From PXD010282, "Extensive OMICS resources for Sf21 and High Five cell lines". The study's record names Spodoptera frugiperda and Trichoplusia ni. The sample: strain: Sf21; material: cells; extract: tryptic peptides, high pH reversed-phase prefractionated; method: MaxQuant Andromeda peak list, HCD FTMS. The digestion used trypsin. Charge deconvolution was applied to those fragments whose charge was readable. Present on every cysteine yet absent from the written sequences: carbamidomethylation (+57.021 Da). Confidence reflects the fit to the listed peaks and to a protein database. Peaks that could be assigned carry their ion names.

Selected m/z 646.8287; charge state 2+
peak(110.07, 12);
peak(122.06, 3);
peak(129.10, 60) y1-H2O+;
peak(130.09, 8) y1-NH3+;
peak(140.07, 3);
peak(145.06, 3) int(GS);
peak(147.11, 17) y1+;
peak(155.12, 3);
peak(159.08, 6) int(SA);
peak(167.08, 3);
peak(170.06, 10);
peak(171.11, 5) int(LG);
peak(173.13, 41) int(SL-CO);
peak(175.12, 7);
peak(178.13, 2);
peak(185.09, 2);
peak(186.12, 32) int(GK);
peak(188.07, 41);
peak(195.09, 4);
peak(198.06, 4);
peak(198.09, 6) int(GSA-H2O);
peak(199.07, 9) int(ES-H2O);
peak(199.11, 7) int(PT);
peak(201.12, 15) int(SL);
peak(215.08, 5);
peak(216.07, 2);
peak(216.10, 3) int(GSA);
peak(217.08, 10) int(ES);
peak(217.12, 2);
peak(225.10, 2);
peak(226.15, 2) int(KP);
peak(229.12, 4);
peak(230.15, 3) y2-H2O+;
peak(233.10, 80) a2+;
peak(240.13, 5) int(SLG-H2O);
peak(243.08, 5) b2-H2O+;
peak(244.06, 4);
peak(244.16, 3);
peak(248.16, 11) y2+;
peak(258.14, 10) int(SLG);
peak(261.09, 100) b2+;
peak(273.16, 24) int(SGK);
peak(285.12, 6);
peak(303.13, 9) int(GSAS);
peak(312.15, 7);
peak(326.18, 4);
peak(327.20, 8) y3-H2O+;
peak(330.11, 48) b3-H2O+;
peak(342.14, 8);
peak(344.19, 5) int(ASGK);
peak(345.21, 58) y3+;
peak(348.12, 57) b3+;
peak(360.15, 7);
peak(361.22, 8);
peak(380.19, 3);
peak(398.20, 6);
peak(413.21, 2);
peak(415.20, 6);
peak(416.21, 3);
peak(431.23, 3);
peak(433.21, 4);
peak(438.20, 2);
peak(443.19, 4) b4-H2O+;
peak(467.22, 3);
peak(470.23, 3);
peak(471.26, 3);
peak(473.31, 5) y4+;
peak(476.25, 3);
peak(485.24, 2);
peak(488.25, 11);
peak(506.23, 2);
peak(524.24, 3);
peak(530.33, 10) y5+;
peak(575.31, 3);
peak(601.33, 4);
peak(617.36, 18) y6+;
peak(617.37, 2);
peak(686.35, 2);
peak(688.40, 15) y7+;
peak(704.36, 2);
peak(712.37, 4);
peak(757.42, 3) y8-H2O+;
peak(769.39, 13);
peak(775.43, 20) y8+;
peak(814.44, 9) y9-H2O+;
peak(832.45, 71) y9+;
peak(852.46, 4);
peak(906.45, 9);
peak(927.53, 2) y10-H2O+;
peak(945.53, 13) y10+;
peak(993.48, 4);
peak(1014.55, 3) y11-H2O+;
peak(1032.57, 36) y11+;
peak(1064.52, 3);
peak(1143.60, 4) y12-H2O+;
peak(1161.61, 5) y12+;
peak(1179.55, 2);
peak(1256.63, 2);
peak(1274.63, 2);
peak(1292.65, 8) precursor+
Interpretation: MESLGSASGKPTK
Chance of being right: 99%
Modified residues: none | Theoretical neutral mass: 1291.6442 Da | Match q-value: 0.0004 | Neutral mass: 1291.643 Da